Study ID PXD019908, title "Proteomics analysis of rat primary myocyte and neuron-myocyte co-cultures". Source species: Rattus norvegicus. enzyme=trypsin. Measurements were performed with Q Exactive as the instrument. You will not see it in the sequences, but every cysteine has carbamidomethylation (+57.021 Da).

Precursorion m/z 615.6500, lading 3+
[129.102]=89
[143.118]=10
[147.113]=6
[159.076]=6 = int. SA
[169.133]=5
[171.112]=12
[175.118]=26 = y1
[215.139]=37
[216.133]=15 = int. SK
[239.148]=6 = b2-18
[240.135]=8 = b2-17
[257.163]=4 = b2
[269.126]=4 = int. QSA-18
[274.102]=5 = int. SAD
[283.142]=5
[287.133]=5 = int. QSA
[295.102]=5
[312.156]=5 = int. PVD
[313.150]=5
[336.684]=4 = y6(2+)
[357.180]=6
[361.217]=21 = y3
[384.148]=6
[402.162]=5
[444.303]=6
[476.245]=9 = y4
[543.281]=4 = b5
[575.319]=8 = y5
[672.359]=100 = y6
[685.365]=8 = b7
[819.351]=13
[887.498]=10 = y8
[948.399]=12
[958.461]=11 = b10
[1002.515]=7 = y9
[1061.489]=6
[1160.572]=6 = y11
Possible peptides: {"KQQSAAASADSKPVDVSR": "99%"}
PTMs: none | Cleavages seen: 10 of 17 | Taxon: Rattus norvegicus | Observed mass: 1843.928 Da